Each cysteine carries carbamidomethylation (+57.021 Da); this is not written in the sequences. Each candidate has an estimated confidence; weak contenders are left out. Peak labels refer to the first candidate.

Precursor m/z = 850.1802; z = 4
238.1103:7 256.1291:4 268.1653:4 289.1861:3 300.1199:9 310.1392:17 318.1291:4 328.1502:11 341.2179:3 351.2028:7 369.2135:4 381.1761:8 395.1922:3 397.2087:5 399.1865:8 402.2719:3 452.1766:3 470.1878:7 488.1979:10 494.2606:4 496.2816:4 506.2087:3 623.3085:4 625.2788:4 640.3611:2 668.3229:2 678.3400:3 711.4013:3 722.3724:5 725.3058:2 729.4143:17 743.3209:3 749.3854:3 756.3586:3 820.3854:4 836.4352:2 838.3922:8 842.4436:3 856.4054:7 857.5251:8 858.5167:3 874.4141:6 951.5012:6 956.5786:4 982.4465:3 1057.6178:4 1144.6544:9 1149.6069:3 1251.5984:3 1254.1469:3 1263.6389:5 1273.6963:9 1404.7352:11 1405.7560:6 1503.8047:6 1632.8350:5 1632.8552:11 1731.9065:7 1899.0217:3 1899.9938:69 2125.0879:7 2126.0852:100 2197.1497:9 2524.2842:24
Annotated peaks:
- 2126.0852: y20
- 1899.9938: y18
- 2524.2842: y24
- 729.4143: y7
- 310.1392: PET-H2O internal
- 1404.7352: y13
- 328.1502: PET internal
- 1632.8552: y15
- 488.1979: b5-H2O
- 1273.6963: y12
- 2197.1497: y21
- 1144.6544: y11
- 300.1199: b3-H2O
- 399.1865: PETA internal
- 1731.9065: y16
- 856.4054: b9-H2O
- 1503.8047: y14
- 874.4141: b9
- 397.2087: EPAV internal
- 256.1291: PAS internal
- 318.1291: b3
- 1057.6178: y10
- 369.2135: PASI internal
- 494.2606: PEPAV internal
- 268.1653: PAV internal
- 625.2788: PETAPE internal
- 956.5786: y9
- 395.1922: APEP internal
- 711.4013: y7-H2O
- 506.2087: b5
- 1149.6069: y22++
- 289.1861: y3
- 1254.1469: y24-NH3++
- 743.3209: b8-H2O
- 402.2719: y4
Shortlist:
- STESTPASIPETAPEPAVEVMESTVKPTEIAAK: secure, 99%
Elemental formula: C146H241N35O55S; Bonds covered: 18 of 32; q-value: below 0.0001; Organism: Sordaria macrospora; Neutral mass: 3396.692 Da; Residues whose order the peaks leave open: S1-E3, S4-T5, P6-I9, P10-E11, P14-E15, P16-A17, V25-K26, P27-E29, A31-K33

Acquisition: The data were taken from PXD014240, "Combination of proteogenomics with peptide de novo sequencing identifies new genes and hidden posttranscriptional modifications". The sample comes from Sordaria macrospora. Recorded for this sample: strain: R19027 (wild type); genotype: wild type; genome: PRJNA391581; material: mycelium; time: 7 days; medium: BMM liquid medium; method: trypsin digestion, pH 8. The protease used was trypsin.